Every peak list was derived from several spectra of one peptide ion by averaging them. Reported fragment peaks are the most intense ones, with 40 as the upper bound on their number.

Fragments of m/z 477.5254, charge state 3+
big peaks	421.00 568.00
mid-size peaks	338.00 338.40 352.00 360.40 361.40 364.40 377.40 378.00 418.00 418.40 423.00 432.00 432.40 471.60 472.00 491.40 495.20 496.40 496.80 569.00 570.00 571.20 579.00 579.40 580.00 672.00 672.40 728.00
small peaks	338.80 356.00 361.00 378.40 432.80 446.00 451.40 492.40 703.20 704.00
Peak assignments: 352.00 b5^2, 364.40 y5^2, 421.00 y3, 432.00 b6^2, 446.00 y6^2, 471.60 precursor-H2O^3, 568.00 y4, 569.00 y4+i, 579.00 y8^2, 672.00 y9^2, 703.20 b5, 728.00 y5
Top candidate: SWHEYC(cam)FNC(cam)K 98%
Formula: C63H83N17O18S2
Monoisotopic mass: 1429.5543 Da
Explained intensity: 47%
Stretches of unproven order: H3-E4, N8-K10

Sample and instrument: The sample under study is from Danio rerio. Fragmentation | CID. Fragments were measured at unit resolution, so match them within 0.5 m/z.